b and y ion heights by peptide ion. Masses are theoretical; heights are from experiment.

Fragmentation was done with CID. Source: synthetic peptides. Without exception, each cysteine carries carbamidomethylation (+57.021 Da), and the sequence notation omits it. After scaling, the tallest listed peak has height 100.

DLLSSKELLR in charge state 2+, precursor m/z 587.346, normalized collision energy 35
1. mz:175.119, intensity:3, assignment:y1
2. mz:229.118, intensity:25, assignment:b2
3. mz:288.203, intensity:4, assignment:y2
4. mz:329.716, intensity:2, assignment:y5^2
5. mz:342.202, intensity:11, assignment:b3
6. mz:373.232, intensity:5, assignment:y6^2
7. mz:401.287, intensity:14, assignment:y3
8. mz:416.748, intensity:32, assignment:y7^2
9. mz:429.234, intensity:5, assignment:b4
10. mz:473.290, intensity:84, assignment:y8^2
11. mz:530.330, intensity:95, assignment:y4
12. mz:644.361, intensity:1, assignment:b6
13. mz:658.425, intensity:23, assignment:y5
14. mz:745.457, intensity:42, assignment:y6
15. mz:773.404, intensity:7, assignment:b7
16. mz:832.489, intensity:100, assignment:y7
17. mz:886.488, intensity:3, assignment:b8
18. mz:945.573, intensity:25, assignment:y8
19. mz:999.572, intensity:6, assignment:b9

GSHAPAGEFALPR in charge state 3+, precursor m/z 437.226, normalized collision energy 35
1. mz:193.132, intensity:1, assignment:y3^2
2. mz:228.650, intensity:3, assignment:y4^2
3. mz:261.127, intensity:1, assignment:b6^2
4. mz:272.172, intensity:38, assignment:y2
5. mz:289.638, intensity:2, assignment:b7^2
6. mz:302.184, intensity:80, assignment:y5^2
7. mz:353.157, intensity:2, assignment:b4
8. mz:354.159, intensity:39, assignment:b8^2
9. mz:366.706, intensity:2, assignment:y6^2
10. mz:385.256, intensity:76, assignment:y3
11. mz:395.216, intensity:3, assignment:y7^2
12. mz:427.693, intensity:99, assignment:b9^2
13. mz:430.735, intensity:2, assignment:y8^2
14. mz:450.210, intensity:3, assignment:b5
15. mz:456.293, intensity:100, assignment:y4
16. mz:463.212, intensity:81, assignment:b10^2
17. mz:519.754, intensity:35, assignment:b11^2
18. mz:521.247, intensity:7, assignment:b6
19. mz:568.280, intensity:1, assignment:b12^2
20. mz:578.268, intensity:6, assignment:b7
21. mz:603.361, intensity:38, assignment:y5
22. mz:626.825, intensity:1, assignment:y12^2
23. mz:707.311, intensity:45, assignment:b8
24. mz:854.379, intensity:3, assignment:b9
25. mz:925.416, intensity:2, assignment:b10

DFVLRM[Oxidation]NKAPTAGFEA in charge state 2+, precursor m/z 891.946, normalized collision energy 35
1. mz:362.171, intensity:4, assignment:b3
2. mz:631.356, intensity:16, assignment:b5
3. mz:680.856, intensity:12, assignment:b12^2
4. mz:692.325, intensity:100, assignment:y7
5. mz:709.366, intensity:4, assignment:b13^2
6. mz:711.364, intensity:8, assignment:y13^2
7. mz:760.898, intensity:8, assignment:y14^2
8. mz:763.362, intensity:36, assignment:y8
9. mz:778.392, intensity:8, assignment:b6
10. mz:782.901, intensity:16, assignment:b14^2
11. mz:834.432, intensity:80, assignment:y15^2
12. mz:847.422, intensity:52, assignment:b15^2
13. mz:1005.500, intensity:4, assignment:y10
14. mz:1020.530, intensity:40, assignment:b8
15. mz:1091.567, intensity:88, assignment:b9